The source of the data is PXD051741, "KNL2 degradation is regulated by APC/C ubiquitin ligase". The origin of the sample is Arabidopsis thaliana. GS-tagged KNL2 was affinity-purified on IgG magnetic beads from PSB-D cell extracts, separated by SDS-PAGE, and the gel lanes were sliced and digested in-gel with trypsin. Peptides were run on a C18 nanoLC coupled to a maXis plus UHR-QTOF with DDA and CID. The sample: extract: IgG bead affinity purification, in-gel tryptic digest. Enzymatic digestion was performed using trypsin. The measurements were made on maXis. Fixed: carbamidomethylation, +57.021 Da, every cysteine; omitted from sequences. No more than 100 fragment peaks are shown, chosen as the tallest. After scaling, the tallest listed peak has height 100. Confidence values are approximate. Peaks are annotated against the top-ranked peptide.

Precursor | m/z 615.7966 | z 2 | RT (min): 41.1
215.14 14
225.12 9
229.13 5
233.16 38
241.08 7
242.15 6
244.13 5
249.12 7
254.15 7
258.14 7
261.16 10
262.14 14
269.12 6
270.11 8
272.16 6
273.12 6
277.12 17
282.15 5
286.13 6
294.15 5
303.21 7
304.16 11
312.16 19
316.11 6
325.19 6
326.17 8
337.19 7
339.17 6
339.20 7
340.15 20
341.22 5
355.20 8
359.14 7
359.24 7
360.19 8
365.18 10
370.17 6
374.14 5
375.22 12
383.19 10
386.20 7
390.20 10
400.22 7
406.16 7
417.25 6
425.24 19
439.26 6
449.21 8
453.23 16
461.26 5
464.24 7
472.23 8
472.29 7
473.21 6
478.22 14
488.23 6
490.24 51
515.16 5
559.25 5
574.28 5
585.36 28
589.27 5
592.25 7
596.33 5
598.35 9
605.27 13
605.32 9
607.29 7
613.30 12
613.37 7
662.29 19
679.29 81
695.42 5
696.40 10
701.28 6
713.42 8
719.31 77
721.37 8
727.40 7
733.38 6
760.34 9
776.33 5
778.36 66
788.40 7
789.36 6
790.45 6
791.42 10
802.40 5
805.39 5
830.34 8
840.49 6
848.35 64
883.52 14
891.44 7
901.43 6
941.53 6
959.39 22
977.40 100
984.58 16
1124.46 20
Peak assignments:
* 262.14 = y2
* 478.22 = y4
* 592.25 = y5
* 679.29 = y6
* 778.36 = y7
* 891.44 = y8
* 340.15 = b3
* 453.23 = b4
* 244.13 = y2-H2O
* 760.34 = y7-H2O
* 312.16 = a3
* 425.24 = a4
* 607.29 = parent-NH3^2+
Call: (pyro)-QDIIVSNSEDK [0.99]
Modified residues: cyclisation to pyroglutamate on the N-terminus | Molecular formula: C51H83N13O22 | Theoretical neutral mass: 1229.5776 Da | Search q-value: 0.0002